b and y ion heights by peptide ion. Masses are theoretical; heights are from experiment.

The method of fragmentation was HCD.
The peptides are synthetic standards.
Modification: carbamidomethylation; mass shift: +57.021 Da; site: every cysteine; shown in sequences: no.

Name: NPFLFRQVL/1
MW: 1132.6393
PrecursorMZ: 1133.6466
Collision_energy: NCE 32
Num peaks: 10
212.103 19 b2
359.171 68 b3
472.255 60 b4
515.330 12 y4
619.324 22 b5
662.398 19 y5
775.425 100 b6
903.484 25 b7
1002.552 53 b8
1019.604 23 y8

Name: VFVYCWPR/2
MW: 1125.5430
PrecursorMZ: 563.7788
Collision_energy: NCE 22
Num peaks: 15
175.119 1 y1
247.144 88 b2
272.172 9 y2
346.213 24 b3
391.176 3 y5^2
440.710 21 y6^2
458.251 9 y3
509.276 3 b4
514.245 16 y7^2
618.282 25 y4
669.307 2 b5
781.345 72 y5
855.386 2 b6
880.413 100 y6
1027.482 9 y7

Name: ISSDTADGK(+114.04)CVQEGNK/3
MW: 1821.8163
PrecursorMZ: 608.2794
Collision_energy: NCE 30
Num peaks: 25
147.113 8 y1
201.123 35 b2
261.156 6 y2
318.177 26 y3
403.182 3 b4
417.692 2 y7^2
447.220 26 y4
504.230 2 b5
538.761 6 y8^2
567.272 13 y9^2
575.278 26 y5
624.786 14 y10^2
660.304 17 y11^2
674.347 18 y6
690.294 2 b7
710.828 26 y12^2
747.316 2 b8
768.341 16 y13^2
811.857 70 y14^2
834.377 44 y7
855.373 100 y15^2
1076.515 6 y8
1133.537 23 y9
1248.564 18 y10
1319.601 6 y11

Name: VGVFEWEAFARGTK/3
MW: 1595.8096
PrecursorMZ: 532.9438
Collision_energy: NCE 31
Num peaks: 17
147.113 23 y1
157.097 21 b2
256.166 12 b3
305.182 3 y3
340.198 3 y6^2
375.716 4 y7^2
440.238 5 y8^2
461.283 5 y4
532.320 10 y5
597.799 35 y10^2
671.333 94 y11^2
679.389 15 y6
720.867 25 y12^2
749.378 100 y13^2
879.468 21 y8
1065.548 14 y9
1194.590 4 y10

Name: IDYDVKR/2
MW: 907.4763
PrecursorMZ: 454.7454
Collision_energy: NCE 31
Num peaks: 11
175.119 26 y1
229.118 24 b2
259.158 3 y4^2
303.214 7 y2
340.690 32 y5^2
398.203 18 y6^2
402.282 31 y3
507.209 3 b4
517.309 33 y4
680.373 71 y5
795.400 100 y6

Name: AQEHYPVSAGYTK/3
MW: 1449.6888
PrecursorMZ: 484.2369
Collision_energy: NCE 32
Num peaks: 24
147.113 9 y1
200.103 9 b2
248.160 32 y2
270.145 2 y5^2
313.661 2 y6^2
315.138 8 b5^2
329.146 1 b3
363.664 13 b6^2
411.224 8 y3
411.721 6 y8^2
456.714 2 b8^2
466.204 21 b4
468.245 39 y4
539.282 27 y5
561.783 2 y10^2
602.275 4 b11^2
626.314 100 y6
629.268 52 b5
690.333 1 y12^2
725.383 10 y7
726.321 5 b6
822.436 25 y8
825.389 6 b7
985.499 6 y9